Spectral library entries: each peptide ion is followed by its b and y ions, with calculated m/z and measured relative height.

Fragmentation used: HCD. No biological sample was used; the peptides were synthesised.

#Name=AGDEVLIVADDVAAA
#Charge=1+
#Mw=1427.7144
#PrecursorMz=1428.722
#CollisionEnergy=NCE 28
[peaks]
  373.135[30] <b_4>
  472.204[230] <b_5>
  585.288[599] <b_6>
  698.372[949] <b_7>
  731.357[150] <y_8>
  797.440[999] <b_8>
  844.441[50] <y_9>
  868.477[529] <b_9>
  957.525[40] <y_10>
  983.504[170] <b_10>
  1098.531[649] <b_11>
  1197.600[500] <b_12>
  1268.637[370] <b_13>
  1339.674[220] <b_14>

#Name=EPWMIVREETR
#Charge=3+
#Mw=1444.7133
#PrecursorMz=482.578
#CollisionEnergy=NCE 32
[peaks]
  175.119[110] <y_1>
  276.167[290] <y_2>
  345.680[80] <y_5++>
  395.214[330] <y_6++>
  405.209[30] <y_3>
  451.756[669] <y_7++>
  517.277[999] <y_8++>
  534.252[50] <y_4>
  610.316[989] <y_9++>
  658.843[30] <y_10++>

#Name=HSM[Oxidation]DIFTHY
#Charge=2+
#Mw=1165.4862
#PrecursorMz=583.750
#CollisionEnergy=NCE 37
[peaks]
  182.081[140] <y_1>
  225.098[490] <b_2>
  319.140[999] <y_2>
  420.188[250] <y_3>
  424.684[40] <b_7++>
  487.161[310] <b_4>
  567.256[140] <y_4>
  600.245[320] <b_5>
  680.340[80] <y_5>
  747.313[170] <b_6>
  795.367[30] <y_6>
  848.361[110] <b_7>
  1029.435[60] <y_8>

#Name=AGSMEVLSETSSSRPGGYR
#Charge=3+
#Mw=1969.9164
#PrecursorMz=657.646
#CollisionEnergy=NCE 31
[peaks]
  129.066[30] <b_2>
  175.119[50] <y_1>
  216.098[140] <b_3>
  347.138[10] <b_4>
  440.225[20] <y_8++>
  476.181[40] <b_5>
  483.741[30] <y_9++>
  534.265[130] <y_10++>
  549.278[80] <y_5>
  575.249[20] <b_6>
  598.786[120] <y_11++>
  642.302[679] <y_12++>
  698.844[999] <y_13++>
  748.379[759] <y_14++>
  812.900[599] <y_15++>
  878.420[130] <y_16++>
  921.936[60] <y_17++>
  950.447[60] <y_18++>
  1266.552[20] <b_13>

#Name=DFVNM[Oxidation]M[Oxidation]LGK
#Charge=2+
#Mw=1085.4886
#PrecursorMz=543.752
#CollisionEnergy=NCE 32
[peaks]
  147.113[70] <y_1>
  204.134[270] <y_2>
  263.103[999] <b_2>
  317.218[110] <y_3>
  362.171[60] <b_3>
  363.170[50] <y_6++>
  412.704[110] <y_7++>
  464.254[120] <y_4>
  476.214[10] <b_4>
  486.238[20] <y_8++>
  611.289[150] <y_5>
  623.249[10] <b_5>
  725.332[619] <y_6>
  824.400[350] <y_7>

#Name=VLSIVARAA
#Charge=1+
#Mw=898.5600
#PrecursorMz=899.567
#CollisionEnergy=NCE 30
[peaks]
  213.160[180] <b_2>
  300.192[579] <b_3>
  317.193[140] <y_3>
  388.230[110] <y_4>
  413.276[490] <b_4>
  487.299[80] <y_5>
  512.344[290] <b_5>
  583.381[110] <b_6>
  600.383[80] <y_6>
  687.415[60] <y_7>
  739.482[999] <b_7>
  810.520[380] <b_8>

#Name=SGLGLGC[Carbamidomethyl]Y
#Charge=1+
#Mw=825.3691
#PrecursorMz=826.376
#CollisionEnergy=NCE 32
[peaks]
  145.061[40] <b_2>
  182.081[70] <y_1>
  258.145[300] <b_3>
  315.166[999] <b_4>
  342.112[819] <y_2>
  399.133[390] <y_3>
  428.250[370] <b_5>
  485.272[110] <b_6>
  512.217[140] <y_4>
  569.239[160] <y_5>
  645.302[60] <b_7>
  682.323[120] <y_6>